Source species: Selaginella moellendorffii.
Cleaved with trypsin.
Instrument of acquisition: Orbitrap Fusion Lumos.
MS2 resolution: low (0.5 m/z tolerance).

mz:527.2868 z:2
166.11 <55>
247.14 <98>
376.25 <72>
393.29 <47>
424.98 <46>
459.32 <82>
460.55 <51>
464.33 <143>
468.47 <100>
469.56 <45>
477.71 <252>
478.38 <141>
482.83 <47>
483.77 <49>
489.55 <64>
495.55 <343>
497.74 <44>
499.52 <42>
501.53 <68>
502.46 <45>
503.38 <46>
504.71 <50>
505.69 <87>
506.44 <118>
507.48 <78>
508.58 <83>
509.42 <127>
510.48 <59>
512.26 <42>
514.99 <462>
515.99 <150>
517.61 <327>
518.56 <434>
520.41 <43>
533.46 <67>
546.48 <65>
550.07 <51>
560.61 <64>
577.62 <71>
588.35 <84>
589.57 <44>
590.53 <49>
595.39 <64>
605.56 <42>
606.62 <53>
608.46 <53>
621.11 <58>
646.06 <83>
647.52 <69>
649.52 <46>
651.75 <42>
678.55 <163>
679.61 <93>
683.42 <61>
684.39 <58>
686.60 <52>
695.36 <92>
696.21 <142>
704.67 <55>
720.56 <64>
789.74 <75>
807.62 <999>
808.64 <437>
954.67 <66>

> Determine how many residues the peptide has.
Its length is 9 residues.

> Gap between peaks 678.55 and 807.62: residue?
Taking the difference yields 129.07, in agreement with glutamate (E), residue mass 129.04.

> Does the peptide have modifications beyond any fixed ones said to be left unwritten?
Yes: oxidation on M2.

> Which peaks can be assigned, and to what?
464.33: y4, 678.55: y6, 807.62: y7, 954.67: y8, 247.14: b2, 376.25: b3, 590.53: b5, 459.32: b4-H2O, 518.56: precursor-H2O++, 679.61: y6 iso1, 808.64: y7 iso1

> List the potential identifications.
VM(+15.99)ETIFGLK [near certain]

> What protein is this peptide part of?
Phosphotransferase (SELMODRAFT_269299, D8SWF6), residues 366 to 374 (not unique: other genes encoding it, 1).

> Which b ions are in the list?
b2, b3 and b5.